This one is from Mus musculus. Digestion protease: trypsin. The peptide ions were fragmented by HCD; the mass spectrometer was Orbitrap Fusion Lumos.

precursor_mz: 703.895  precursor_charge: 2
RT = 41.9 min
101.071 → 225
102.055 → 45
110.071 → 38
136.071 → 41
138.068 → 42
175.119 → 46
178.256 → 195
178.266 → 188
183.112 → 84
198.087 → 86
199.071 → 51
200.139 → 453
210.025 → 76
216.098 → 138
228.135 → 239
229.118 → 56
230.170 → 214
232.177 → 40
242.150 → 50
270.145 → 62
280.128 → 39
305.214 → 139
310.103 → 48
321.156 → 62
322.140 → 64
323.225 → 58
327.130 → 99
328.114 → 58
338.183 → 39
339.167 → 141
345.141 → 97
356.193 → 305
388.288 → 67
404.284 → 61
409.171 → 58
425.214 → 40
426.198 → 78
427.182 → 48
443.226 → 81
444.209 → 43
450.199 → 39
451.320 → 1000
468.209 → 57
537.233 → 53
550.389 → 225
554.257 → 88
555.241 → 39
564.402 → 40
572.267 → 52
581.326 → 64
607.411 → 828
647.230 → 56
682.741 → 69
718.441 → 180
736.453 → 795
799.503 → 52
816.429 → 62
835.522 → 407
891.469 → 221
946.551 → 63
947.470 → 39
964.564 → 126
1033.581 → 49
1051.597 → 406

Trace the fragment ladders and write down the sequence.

The precursor ion (m/z 703.895, charge 2+) has a neutral mass of 1405.775 Da.

y ladder, starting at 19.018 for water plus a proton, read from the C-terminus:
y1 451.320: +432.302 = K(+304.21)
y2 550.389: +99.069 = V
y3 607.411: +57.022 = G
y4 736.453: +129.042 = E
y5 835.522: +99.069 = V
y6 964.564: +129.042 = E
y7 1051.597: +87.033 = S
Remaining mass between the last y ion and MH+: 355.19 = an unread stretch

b ions read from the N-terminal end; the starting point is a proton (1.007):
b2 228.135: +227.128 = tentatively A + R, or L/I + N, or Q + V, order unknown
b3 356.193: +128.058 = Q
b4 443.226: +87.033 = S
b5 572.267: +129.041 = E

Combined: [227.128]QSEVEGVK(tmtpro). These steps give only the mass of each gap.

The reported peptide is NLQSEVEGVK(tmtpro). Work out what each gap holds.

NL weighs 227.127, for the gap of 227.128.
Whole peptide: calculated 1405.774 Da, measured 1405.775.

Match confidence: 0.99
Assignments:
451.320: y1
607.411: y3
736.453: y4
200.139: a2
835.522: y5
1051.597: y7
356.193: b3
228.135: b2
550.389: y2
101.071: immonium Q
718.441: y4-H2O
339.167: b3-NH3
305.214: cleaved tag
216.098: internal-QS
964.564: y6
327.130: internal-QSE-H2O
345.141: internal-QSE
554.257: b5-H2O
198.087: internal-QS-H2O
443.226: b4
426.198: b4-NH3
581.326: y8-H2O^2+
946.551: y6-H2O
229.118: internal-EV
572.267: b5
242.150: internal-LQ
1033.581: y7-H2O
102.055: immonium E
444.209: internal-QSEV
425.214: b4-H2O
555.241: b5-NH3
338.183: b3-H2O